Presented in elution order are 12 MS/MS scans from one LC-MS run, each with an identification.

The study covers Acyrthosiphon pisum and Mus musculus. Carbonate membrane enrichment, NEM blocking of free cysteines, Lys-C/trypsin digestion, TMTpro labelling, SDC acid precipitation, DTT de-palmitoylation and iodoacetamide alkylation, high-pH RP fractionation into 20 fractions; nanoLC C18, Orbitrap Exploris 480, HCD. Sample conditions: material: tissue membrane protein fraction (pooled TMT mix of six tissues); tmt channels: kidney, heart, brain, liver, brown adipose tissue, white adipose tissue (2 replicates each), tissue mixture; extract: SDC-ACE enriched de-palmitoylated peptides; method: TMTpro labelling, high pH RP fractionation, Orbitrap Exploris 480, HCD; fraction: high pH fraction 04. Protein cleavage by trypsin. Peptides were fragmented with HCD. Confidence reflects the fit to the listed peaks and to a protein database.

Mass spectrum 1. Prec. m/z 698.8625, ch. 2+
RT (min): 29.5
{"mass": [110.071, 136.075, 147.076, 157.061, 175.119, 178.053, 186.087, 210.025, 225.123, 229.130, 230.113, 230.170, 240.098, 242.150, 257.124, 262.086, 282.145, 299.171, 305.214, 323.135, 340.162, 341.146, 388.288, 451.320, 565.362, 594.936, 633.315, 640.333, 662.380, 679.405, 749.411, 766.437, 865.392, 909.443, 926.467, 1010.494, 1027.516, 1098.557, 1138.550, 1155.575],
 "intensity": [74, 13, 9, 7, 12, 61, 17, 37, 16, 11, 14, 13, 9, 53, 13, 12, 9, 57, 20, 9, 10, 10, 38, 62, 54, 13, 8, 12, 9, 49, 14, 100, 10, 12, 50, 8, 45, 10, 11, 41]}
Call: LQGATC(cam)SNNK(tmtpro), probability 99%
Error: +0.2 ppm
Cleavages seen: 8 of 9
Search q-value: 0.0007
Fragment annotation: internal-QG 186.087, b2-NH3 225.123, internal-GAT 230.113, b2 242.150, internal-QGA 257.124, internal-TC(cam) 262.086, b3-NH3 282.145, b3 299.171, whole tag 305.214, y1 451.320, y2 565.362, y9-H2O 2+ 633.315, y3-NH3 662.380, y3 679.405, y4-NH3 749.411, y4 766.437, y5-NH3 909.443, y5 926.467, y6-NH3 1010.494, y6 1027.516, y7 1098.557, y8-NH3 1138.550, y8 1155.575

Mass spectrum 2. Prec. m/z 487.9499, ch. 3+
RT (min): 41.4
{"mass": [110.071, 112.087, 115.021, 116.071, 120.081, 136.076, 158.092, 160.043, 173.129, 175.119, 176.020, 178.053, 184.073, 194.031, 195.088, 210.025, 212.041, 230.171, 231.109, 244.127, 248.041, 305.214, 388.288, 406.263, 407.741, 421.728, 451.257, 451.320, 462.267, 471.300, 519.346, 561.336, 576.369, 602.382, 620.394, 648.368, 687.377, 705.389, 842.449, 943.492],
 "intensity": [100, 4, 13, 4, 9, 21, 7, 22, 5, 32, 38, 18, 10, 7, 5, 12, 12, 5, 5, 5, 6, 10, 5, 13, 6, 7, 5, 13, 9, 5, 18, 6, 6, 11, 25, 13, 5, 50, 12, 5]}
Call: (tmtpro)-TLTHGSVVSTR, probability 99%
Error: +0.5 ppm
Cleavages seen: 8 of 10
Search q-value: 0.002
Fragment annotation: Imm-H 110.071, Imm-R-NH3 112.087, y1-NH3 158.092, y1 175.119, internal-HG 195.088, whole tag 305.214, b1 406.263, b5 2+ 407.741, y8 2+ 421.728, b6 2+ 451.257, y4 462.267, b2 519.346, y5 561.336, b3-H2O 602.382, b3 620.394, y6 648.368, y7-H2O 687.377, y7 705.389, y8 842.449, y9 943.492

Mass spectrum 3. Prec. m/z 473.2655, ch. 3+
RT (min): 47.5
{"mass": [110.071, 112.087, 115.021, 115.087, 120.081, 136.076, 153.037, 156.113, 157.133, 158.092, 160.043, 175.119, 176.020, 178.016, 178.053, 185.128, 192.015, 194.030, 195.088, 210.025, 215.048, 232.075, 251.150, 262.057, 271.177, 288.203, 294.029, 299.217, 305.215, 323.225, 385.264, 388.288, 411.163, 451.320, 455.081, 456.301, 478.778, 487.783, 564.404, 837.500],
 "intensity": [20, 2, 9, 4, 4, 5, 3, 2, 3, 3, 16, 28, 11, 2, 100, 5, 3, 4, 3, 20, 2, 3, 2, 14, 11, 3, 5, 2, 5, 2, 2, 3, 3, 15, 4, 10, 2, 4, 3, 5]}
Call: AC(cam)VIHGTDLK(tmtpro), probability 90%
Error: +1.9 ppm
Cleavages seen: 5 of 9
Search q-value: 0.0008
Fragment annotation: Imm-H 110.071, b2 232.075, whole tag 305.215, y1 451.320, y6-H2O 2+ 478.778, y6 2+ 487.783, y2 564.404, y5 837.500

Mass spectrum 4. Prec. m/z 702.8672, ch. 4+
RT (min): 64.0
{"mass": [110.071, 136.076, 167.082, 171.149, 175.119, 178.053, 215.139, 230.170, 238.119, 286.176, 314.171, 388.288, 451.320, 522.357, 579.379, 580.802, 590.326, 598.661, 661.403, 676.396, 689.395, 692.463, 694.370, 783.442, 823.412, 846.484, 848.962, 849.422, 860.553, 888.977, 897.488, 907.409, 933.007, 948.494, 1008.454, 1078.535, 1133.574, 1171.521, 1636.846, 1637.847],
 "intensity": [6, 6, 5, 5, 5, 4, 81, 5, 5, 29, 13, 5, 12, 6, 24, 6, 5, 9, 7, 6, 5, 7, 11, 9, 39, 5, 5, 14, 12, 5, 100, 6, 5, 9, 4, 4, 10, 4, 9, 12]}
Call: (tmtpro)-SSSGAEPSALGGGGGSPGAC(cam)PALGAK(tmtpro), probability 90%
Error: +1.0 ppm
Cleavages seen: 8 of 25
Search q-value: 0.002
Fragment annotation: y1 451.320, y2 522.357, y3 579.379, y4 692.463, b5 694.370, b6 823.412, y6 860.553, b9 1078.535

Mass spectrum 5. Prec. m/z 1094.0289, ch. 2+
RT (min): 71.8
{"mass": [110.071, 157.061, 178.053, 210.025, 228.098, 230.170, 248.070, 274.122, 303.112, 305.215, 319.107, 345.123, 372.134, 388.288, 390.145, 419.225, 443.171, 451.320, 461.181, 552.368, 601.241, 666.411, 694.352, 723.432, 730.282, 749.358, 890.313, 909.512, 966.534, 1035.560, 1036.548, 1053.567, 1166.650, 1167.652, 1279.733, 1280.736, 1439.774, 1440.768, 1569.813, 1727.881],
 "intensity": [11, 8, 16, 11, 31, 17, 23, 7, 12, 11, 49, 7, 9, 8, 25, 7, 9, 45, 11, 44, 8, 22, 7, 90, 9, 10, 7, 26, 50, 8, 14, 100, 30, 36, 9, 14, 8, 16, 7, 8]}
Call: SC(cam)AAAGTEC(cam)LISGWGNTK(tmtpro), probability 99%
Error: +0.5 ppm
Cleavages seen: 14 of 17
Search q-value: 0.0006
Fragment annotation: b2 248.070, internal-C(cam)L 274.122, internal-C(cam)AA 303.112, whole tag 305.215, b3 319.107, b4-H2O 372.134, b4 390.145, b5-H2O 443.171, y1 451.320, b5 461.181, y2 552.368, b7-H2O 601.241, y3 666.411, y4 723.432, b8-H2O 730.282, b9-H2O 890.313, y5 909.512, y6 966.534, y7-H2O 1035.560, y7-NH3 1036.548, y7 1053.567, y8 1166.650, y8 isotope 1167.652, y9 1279.733, y10 1439.774

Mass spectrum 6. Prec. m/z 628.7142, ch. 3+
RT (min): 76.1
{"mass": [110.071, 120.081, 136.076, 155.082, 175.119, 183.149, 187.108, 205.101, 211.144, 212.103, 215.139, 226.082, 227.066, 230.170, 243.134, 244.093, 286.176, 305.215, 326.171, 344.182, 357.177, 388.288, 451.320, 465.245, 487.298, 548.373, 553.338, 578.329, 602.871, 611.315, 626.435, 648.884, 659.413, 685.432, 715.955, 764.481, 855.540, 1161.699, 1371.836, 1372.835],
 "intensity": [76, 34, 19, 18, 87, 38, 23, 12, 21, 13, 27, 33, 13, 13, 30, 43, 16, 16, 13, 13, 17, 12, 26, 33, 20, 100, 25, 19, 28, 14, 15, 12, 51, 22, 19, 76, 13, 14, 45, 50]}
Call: QDLPILVAK(tmtpro)DNVVR, probability 99%
Error: +2.3 ppm
Cleavages seen: 8 of 13
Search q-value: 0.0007
Fragment annotation: y1 175.119, b2-H2O 226.082, b2-NH3 227.066, b2 244.093, whole tag 305.215, internal-DLP 326.171, b3 357.177, y4 487.298, y7 2+ 553.338, y8 2+ 602.871, y9 2+ 659.413, y10 2+ 715.955, y11 2+ 764.481

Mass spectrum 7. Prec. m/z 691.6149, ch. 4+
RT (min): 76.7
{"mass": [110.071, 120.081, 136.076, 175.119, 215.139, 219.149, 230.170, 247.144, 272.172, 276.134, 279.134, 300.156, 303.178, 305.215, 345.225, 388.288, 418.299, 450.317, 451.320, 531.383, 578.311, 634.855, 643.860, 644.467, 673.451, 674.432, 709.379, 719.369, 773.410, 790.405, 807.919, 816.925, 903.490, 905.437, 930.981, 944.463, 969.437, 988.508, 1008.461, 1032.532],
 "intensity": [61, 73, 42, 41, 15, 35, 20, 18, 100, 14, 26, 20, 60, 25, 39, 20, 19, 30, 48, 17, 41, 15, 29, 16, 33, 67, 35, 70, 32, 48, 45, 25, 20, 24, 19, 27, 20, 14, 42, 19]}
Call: ALK(tmtpro)PPC(cam)DLSMQSVEIAGTTDGIR, probability 90%
Error: +1.4 ppm
Cleavages seen: 10 of 22
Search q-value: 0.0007
Fragment annotation: y1 175.119, whole tag 305.215, y3 345.225, b9-H2O 2+ 634.855, b9 2+ 643.860, b10 2+ 709.379, y7 719.369, b11 2+ 773.410, y8 790.405, b12-H2O 2+ 807.919, b12 2+ 816.925, y9 903.490, b14 2+ 930.981, y10 1032.532

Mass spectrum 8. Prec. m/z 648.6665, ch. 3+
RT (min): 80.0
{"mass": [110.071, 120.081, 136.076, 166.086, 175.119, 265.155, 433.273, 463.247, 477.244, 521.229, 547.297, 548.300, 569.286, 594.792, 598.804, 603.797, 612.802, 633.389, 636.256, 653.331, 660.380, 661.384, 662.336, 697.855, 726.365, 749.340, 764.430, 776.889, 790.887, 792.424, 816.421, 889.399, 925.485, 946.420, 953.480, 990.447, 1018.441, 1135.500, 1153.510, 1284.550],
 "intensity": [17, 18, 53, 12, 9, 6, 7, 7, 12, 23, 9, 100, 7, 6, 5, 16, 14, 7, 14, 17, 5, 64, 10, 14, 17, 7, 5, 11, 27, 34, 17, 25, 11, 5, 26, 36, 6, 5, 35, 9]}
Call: (tmtpro)-GYSFGHPSSVAGEVVF, probability 99%
Error: +1.4 ppm
Cleavages seen: 10 of 15
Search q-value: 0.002
Fragment annotation: Imm-H 110.071, Imm-F 120.081, Imm-Y 136.076, y1 166.086, y2 265.155, b6 2+ 477.244, b8 2+ 569.286, b9-H2O 2+ 603.797, b9 2+ 612.802, b10-H2O 2+ 653.331, b10 2+ 662.336, b11 2+ 697.855, b12 2+ 726.365, b13 2+ 790.887, b5 816.421, a6 925.485, b6 953.480

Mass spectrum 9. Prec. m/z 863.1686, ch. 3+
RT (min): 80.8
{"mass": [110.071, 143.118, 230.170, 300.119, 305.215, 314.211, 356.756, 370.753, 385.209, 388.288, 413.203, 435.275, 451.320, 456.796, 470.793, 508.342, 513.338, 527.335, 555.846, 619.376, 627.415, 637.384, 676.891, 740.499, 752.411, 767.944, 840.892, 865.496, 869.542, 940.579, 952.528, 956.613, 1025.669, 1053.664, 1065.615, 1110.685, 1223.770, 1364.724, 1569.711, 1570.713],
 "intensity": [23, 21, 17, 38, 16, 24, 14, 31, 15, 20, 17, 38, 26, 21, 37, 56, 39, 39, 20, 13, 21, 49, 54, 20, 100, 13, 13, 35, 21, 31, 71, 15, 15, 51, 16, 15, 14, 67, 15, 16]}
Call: GIPPK(tmtpro)IEALPSDISIDEGK(tmtpro), probability 99%
Error: +2.9 ppm
Cleavages seen: 9 of 18
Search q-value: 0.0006
Fragment annotation: a2 143.118, internal-PSD 300.119, whole tag 305.215, internal-LPSD 413.203, y1 451.320, y2 508.342, b8 2+ 555.846, y3-H2O 619.376, internal-PPK(tmtpro) 627.415, y3 637.384, internal-IPPK(tmtpro) 740.499, y4 752.411, y5 865.496, internal-PPK(tmtpro)IE 869.542, internal-PPK(tmtpro)IEA 940.579, y6 952.528, internal-PK(tmtpro)IEAL 956.613, y7 1065.615, b8 1110.685, b9 1223.770, y10 1364.724

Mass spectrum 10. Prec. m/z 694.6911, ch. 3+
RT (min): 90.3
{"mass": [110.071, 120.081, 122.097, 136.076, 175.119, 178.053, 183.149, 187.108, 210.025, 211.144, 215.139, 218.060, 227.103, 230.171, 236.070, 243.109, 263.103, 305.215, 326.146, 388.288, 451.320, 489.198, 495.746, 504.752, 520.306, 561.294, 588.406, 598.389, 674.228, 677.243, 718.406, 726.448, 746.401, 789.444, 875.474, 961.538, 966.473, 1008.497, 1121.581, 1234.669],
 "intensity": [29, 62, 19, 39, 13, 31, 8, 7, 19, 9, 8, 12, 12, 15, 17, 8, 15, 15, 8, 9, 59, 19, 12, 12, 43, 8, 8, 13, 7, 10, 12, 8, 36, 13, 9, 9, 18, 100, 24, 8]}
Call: (tmtpro)-NTPEFDILVIGGGATGC(cam)G, probability 90%
Error: +4.4 ppm
Cleavages seen: 6 of 17
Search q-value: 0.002
Fragment annotation: Imm-F 120.081, y2-H2O 218.060, y2 236.070, internal-GGGA 243.109, whole tag 305.215, internal-PEFD 489.198, b2 520.306, a4 718.406, b4 746.401, b6 1008.497, b7 1121.581, b8 1234.669

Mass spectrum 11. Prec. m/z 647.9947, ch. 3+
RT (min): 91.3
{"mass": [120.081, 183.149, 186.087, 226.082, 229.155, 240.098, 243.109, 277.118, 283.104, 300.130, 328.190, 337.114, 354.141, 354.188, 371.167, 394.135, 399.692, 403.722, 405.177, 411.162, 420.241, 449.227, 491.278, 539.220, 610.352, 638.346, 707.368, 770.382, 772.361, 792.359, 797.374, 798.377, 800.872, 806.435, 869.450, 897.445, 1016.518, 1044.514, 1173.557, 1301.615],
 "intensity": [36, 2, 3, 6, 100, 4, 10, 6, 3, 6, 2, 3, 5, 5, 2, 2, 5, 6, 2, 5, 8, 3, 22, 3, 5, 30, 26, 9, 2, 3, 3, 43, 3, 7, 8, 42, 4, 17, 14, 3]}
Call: (tmtpro)-DAFC(cam)VFEQNQGLPL, probability 99%
Error: -0.2 ppm
Cleavages seen: 9 of 13
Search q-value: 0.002
Fragment annotation: Imm-F 120.081, internal-QG 186.087, y2 229.155, internal-QN 243.109, internal-FE 277.118, internal-NQG 300.130, internal-QNQ 371.167, internal-FEQ 405.177, b1 420.241, b2 491.278, a3 610.352, b3 638.346, a4 770.382, b4 798.377, a5 869.450, b5 897.445, a6 1016.518, b6 1044.514, b7 1173.557, b8 1301.615

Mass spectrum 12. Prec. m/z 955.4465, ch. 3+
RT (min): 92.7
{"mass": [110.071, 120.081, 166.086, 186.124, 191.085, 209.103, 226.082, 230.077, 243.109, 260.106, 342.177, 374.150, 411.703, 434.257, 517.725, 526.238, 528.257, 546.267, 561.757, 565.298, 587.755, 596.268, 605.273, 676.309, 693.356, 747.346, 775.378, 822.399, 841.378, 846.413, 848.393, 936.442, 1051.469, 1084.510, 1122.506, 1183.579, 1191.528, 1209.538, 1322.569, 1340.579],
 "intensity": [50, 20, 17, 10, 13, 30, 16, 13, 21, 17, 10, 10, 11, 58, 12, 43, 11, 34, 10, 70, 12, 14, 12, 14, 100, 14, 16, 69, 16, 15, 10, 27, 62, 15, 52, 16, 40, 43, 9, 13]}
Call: (tmtpro)-EMQENDASMQNVVFDYLHATAF, probability 99%
Error: +2.1 ppm
Cleavages seen: 13 of 21
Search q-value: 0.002
Fragment annotation: Imm-H 110.071, Imm-F 120.081, y1 166.086, internal-HA 209.103, internal-ND 230.077, internal-QN 243.109, internal-MQ 260.106, internal-QNV 342.177, internal-MQN 374.150, b1 434.257, y5-H2O 528.257, y5 546.267, b2 565.298, b3 693.356, b4 822.399, b5 936.442, b6 1051.469, y9 1084.510, b7 1122.506, y10 1183.579, b8-H2O 1191.528, b8 1209.538, b9-H2O 1322.569, b9 1340.579